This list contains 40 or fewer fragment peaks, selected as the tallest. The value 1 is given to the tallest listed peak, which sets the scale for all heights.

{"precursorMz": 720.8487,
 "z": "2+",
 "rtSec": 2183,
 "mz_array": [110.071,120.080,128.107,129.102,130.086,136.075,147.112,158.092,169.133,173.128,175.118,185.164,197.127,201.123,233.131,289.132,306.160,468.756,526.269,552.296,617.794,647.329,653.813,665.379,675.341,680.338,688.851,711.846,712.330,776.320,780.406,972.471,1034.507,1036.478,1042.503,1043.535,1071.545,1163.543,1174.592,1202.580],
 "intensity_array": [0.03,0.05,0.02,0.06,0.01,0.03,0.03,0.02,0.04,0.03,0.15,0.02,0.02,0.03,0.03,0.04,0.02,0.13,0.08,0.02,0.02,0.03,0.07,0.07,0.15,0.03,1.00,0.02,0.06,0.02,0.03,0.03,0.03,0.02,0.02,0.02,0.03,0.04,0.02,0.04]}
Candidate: M(ox)LEDRDLFVMR
Estimated probability: 99%
Other contenders: none in contention
Formula: C61H101N17O19S2
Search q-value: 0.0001
Taxon: Homo sapiens
Neutral mass: 1439.683 Da
Fragment annotation: 688.851 = p-CH4SO^2+ | 175.118 = y1 | 468.756 = y7^2+ | 526.269 = y8^2+ | 665.379 = y5 | 712.330 = p-NH3^2+ | 120.080 = F immonium | 1163.543 = y9-NH3 | 289.132 = y2-NH3 | 1202.580 = b10-CH4SO | 1071.545 = b9-CH4SO | 972.471 = b8-CH4SO | 233.131 = a2 | 647.329 = y10^2+ | 780.406 = y6 | 1034.507 = y8-NH3 | 197.127 = b2-CH4SO | 1036.478 = b8 | 711.846 = p-H2O^2+ | 158.092 = y1-NH3 | 552.296 = y4 | 306.160 = y2 | 776.320 = b6

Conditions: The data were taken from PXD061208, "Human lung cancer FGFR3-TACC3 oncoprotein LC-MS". Species of origin: Homo sapiens. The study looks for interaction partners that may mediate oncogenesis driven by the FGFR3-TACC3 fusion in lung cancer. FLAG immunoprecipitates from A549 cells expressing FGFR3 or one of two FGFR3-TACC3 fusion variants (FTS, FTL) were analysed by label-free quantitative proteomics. Recorded for this sample: strain: A549; material: cell lysate immunoprecipitate; genotype: FGFR3 overexpression; extract: anti-FLAG immunoprecipitation. The protease used was trypsin. Spectra from Orbitrap Exploris 480, fragmentation method HCD.